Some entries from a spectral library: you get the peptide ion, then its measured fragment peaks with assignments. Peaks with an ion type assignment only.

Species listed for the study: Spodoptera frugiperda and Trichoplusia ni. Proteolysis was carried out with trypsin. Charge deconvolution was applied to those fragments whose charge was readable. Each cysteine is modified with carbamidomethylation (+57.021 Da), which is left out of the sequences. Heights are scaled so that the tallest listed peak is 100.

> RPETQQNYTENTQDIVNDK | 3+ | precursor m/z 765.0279
136.076 : 38 [imm. Y]
147.114 : 8 [y1]
216.100 : 7 [internal NT]
254.162 : 11 [b2]
262.141 : 24 [y2]
376.185 : 36 [y3]
383.210 : 8 [b3]
427.711 : 11 [b7^2]
475.249 : 39 [y4]
484.255 : 9 [b4]
509.244 : 10 [b8^2]
551.254 : 6 [b9-17^2]
579.287 : 6 [y10-18^2]
612.315 : 37 [b5]
703.363 : 34 [y6]
740.371 : 46 [b6]
831.424 : 8 [y7]
854.414 : 100 [b7]
932.472 : 26 [y8]
989.488 : 11 [a8]
1017.483 : 41 [b8]
1029.498 : 9 [y9-17]
1046.518 : 40 [y9]
1118.525 : 21 [b9]
1175.561 : 21 [y10]
1247.586 : 8 [b10]
1276.611 : 22 [y11]
Conf.: near certain